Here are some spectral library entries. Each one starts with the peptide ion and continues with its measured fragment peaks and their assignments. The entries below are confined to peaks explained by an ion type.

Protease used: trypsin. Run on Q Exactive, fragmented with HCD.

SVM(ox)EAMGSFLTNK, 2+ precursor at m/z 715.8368
129.103 100 <y1-H2O>
159.113 81 <a2>
277.085 65 <int. M(ox)E>
348.124 58 <int. M(ox)EA>
968.487 58 <y9>
897.450 56 <y8>
766.408 55 <y7>
362.204 50 <y3>
261.157 44 <y2>
120.081 39 <immonium F>
187.108 39 <b2>
147.113 37 <y1>
334.144 36 <b3>
1097.525 35 <y10>
475.291 30 <y4>
270.145 26 <b3-CH4SO>
130.086 24 <y1-NH3>
249.091 23 <int. M(ox)E-CO>
244.130 18 <y2-NH3>
622.360 17 <y5>
215.139 16 <int. LT>
P(correct): 0.99

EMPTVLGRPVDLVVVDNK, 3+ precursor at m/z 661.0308
261.156 100 <y2>
129.102 72 <y1-H2O>
233.095 56 <a2>
475.251 34 <y4>
147.113 31 <y1>
376.183 31 <y3>
574.323 27 <y5>
280.166 26 <int. PTV-H2O>
712.418 23 <y13 2+>
812.476 22 <y15 2+>
130.086 21 <y1-NH3>
244.129 20 <y2-NH3>
655.879 17 <y12 2+>
860.997 16 <y16 2+>
761.956 16 <y14 2+>
359.157 14 <y3-NH3>
298.176 13 <int. PTV>
261.091 13 <b2>
270.182 12 <int. VLG>
P(correct): 0.99

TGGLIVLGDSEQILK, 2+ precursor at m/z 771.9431
216.098 100 <b3>
329.182 83 <b4>
889.462 74 <y8>
1002.549 67 <y9>
301.187 65 <a4>
129.103 61 <y1-H2O>
147.113 56 <y1>
1101.611 43 <y10>
414.273 33 <a5>
442.267 32 <b5>
1214.700 29 <y11>
228.134 27 <int. GGL>
130.086 26 <y1-NH3>
159.077 23 <b2>
311.171 20 <b4-H2O>
198.088 20 <b3-H2O>
P(correct): 0.99

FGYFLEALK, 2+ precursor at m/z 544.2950
120.081 100 <immonium F>
136.076 59 <immonium Y>
573.365 13 <y5>
314.172 12 <int. LEA>
260.197 11 <y2>
147.113 11 <y1>
720.429 10 <y6>
129.102 10 <y1-H2O>
177.103 10 <a2>
940.512 9 <y8>
205.098 8 <b2>
130.086 7 <y1-NH3>
883.494 7 <y7>
368.161 7 <b3>
460.276 7 <y4>
233.165 7 <int. FL-CO>
331.235 6 <y3>
261.161 6 <int. FL>
461.239 6 <int. FLEA>
390.202 5 <int. FLE>
283.145 5 <int. YF-CO>
243.135 5 <int. LE>
311.138 3 <int. YF>
201.087 3 <int. EA>
P(correct): 0.99